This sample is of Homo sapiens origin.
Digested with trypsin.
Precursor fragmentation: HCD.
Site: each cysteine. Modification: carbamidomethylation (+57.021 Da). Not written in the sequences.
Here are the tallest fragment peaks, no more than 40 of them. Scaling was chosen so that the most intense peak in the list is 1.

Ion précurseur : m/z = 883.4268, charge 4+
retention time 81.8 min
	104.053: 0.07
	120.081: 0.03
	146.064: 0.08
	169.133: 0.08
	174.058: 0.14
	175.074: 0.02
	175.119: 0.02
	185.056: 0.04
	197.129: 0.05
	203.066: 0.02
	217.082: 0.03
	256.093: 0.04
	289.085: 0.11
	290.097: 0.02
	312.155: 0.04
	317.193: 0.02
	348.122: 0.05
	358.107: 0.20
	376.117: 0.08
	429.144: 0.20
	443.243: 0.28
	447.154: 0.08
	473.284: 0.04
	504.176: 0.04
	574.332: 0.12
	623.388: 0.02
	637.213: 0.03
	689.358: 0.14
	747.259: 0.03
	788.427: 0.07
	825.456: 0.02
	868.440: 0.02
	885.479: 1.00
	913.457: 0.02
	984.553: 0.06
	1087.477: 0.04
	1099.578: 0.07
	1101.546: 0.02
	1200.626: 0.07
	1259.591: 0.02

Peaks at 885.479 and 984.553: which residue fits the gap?
The separation is 99.074, consistent with valine (V) at residue mass 99.068.

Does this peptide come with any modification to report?
Yes. Modification list: acetylation on the N-terminus.

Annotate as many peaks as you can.
104.053 immonium M, 146.064 a1, 169.133 internal-VP-CO, 174.058 b1, 175.119 y1, 185.056 internal-DS-H2O, 197.129 internal-VP, 203.066 internal-DS, 217.082 internal-TD, 289.085 b2, 290.097 internal-SDS, 312.155 internal-DVP, 317.193 y3, 348.122 a3, 358.107 b3-H2O, 376.117 b3, 429.144 b4-H2O, 443.243 y9 2+, 447.154 b4, 473.284 y5, 504.176 b5, 574.332 y6, 623.388 internal-PNKGLL, 689.358 y7, 747.259 b7, 788.427 y8, 885.479 y9, 984.553 y10, 1087.477 b10, 1099.578 y11, 1200.626 y12

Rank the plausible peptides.
1. [+42.0106]-MDSAGQDINLNSPNKGLLSDSMTDVPVDTGVAAR (0.99)

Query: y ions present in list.
y1, y3, y5, y6, y7, y8, y9, y10, y11 and y12.